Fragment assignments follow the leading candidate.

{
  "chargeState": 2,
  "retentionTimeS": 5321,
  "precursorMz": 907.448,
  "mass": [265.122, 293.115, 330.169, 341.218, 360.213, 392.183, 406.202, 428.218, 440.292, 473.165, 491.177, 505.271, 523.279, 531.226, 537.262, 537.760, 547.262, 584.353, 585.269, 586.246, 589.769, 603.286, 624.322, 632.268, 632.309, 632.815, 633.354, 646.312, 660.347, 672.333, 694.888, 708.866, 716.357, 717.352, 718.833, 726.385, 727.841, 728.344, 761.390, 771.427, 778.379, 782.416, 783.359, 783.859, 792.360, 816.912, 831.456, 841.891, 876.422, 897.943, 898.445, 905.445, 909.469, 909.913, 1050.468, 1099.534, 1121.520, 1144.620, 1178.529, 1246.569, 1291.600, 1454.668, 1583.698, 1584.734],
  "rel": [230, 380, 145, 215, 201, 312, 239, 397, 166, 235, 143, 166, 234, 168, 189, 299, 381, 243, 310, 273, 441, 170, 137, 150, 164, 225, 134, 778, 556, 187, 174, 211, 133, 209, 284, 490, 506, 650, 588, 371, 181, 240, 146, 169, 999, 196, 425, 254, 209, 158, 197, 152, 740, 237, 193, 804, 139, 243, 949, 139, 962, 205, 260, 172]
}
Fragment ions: 360.213 [y3 +EVL]; 523.279 [y4 +Y]; 547.262 [b4]; 660.347 [b5 +L]; 761.390 [b6 +T]; 876.422 [b7 +D]; 1050.468 [b8 +C(+71.04)]; 1178.529 [b9 +Q]; 589.769 [b9^2]; 1291.600 [b10 +I]; 646.312 [b10^2]; 1454.668 [b11 +Y]; 727.841 [b11^2]; 1583.698 [b12 +E]; 792.360 [b12^2]; 841.891 [b13^2 +V]; 505.271 [y4-H2O]; 718.833 [b11-H2O^2]; 783.359 [b12-H2O^2]; 783.859 [b12-NH3^2]; 898.445 [p-H2O^2]; 293.115 [YE internal]; 330.169 [LTD internal]; 392.183 [YEV internal]; 531.226 [DC(+71.04)QI internal]; 728.344 [b11^2 13C]
Possible identities:
  DRFQLTDC(+71.04)QIYEVL [confident, 99%]
PTMs: propionamide on C8
Calculated monoisotopic mass: 1812.8716 Da
Intensity explained: 52%
Bond coverage: 10 of 13
Neutral mass: 1812.881 Da
Order not shown by the fragments: D1-Q4

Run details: This one is from Homo sapiens. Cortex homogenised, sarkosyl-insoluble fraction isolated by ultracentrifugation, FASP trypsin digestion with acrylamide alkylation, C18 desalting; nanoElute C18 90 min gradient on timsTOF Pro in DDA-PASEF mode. The proteins had been digested by trypsin. Instrument = timsTOF Pro.